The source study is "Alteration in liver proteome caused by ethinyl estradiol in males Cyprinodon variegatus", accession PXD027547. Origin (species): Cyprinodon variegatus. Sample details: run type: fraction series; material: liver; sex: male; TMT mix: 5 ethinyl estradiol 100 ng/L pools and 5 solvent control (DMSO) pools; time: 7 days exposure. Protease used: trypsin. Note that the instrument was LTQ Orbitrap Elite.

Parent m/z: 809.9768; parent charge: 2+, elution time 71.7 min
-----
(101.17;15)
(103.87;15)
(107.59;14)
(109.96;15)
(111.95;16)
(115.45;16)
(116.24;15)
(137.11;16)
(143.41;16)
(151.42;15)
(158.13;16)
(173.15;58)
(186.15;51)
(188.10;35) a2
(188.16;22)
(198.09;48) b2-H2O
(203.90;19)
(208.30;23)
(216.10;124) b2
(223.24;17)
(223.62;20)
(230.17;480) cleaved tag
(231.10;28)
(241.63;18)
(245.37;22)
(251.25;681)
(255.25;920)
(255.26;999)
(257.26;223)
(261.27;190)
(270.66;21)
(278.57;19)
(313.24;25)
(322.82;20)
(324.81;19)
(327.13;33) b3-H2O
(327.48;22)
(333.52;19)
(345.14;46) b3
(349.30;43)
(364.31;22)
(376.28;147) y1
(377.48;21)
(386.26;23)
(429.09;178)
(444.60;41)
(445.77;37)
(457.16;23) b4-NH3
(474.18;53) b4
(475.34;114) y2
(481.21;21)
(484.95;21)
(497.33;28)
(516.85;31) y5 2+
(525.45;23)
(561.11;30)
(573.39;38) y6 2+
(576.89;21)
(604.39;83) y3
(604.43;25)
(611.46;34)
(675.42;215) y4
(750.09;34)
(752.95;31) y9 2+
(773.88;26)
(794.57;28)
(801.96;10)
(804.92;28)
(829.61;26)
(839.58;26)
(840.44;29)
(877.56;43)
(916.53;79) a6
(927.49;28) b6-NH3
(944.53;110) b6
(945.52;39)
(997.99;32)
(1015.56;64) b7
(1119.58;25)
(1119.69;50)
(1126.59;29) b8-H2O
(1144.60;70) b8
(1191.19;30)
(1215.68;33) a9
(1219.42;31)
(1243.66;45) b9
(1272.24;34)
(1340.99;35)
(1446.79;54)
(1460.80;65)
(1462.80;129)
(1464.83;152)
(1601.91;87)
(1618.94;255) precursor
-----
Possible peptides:
1. NTEELK[+229.1629]AEVK[+229.1629] | secure, 99%
PTMs: a TMT 6/10/11-plex tag on K6 and a TMT 6/10/11-plex tag on K10 | Mass error: +2.9 ppm | Backbone bonds with an ion: 9 of 9 | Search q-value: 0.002 | Protein: Glutathione S-transferase rho (A0A3Q2E7J5) | Location: 181-190 | Observed mass: 1617.939 Da